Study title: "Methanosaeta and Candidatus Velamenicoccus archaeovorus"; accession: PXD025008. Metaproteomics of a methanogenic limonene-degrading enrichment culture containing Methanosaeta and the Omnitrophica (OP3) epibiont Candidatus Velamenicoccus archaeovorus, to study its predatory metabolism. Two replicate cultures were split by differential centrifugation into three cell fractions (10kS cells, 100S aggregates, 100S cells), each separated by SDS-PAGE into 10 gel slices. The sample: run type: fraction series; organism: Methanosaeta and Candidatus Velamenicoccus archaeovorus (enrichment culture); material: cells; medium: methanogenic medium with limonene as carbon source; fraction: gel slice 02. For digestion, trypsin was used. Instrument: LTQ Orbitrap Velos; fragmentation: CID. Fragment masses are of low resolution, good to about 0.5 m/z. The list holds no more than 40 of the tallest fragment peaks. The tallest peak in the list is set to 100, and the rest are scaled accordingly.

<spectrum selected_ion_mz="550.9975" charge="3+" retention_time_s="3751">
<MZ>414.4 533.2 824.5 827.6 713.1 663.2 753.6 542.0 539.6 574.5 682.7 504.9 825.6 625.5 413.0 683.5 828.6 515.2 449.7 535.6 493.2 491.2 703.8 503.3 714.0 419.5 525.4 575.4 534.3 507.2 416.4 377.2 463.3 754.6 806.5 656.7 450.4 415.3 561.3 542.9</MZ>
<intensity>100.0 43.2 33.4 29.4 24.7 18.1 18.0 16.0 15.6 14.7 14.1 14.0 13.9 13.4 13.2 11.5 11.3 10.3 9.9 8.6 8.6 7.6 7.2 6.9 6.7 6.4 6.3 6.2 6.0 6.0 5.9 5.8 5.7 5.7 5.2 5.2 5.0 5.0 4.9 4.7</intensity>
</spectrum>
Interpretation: ILLN[+0.9840]GLGAAPGVASGIVK, probable, 90%
Monoisotopic mass: 1649.9716 Da
Precursor mass error: -0.6 ppm
Intensity explained: 59%
Bonds covered: 7 of 17
Peak annotations:
ion	m/z
b9++	413.0
y9++	414.4
y4	416.4
y10++	449.7
y5	503.3
b12++	539.6
y6	574.5
y6 iso1	575.4
b6	625.5
y16++	713.1
b8	753.6
b8 iso1	754.6
b9-H2O	806.5
b9	824.5
b9 iso1	825.6
y9	827.6
y9 iso1	828.6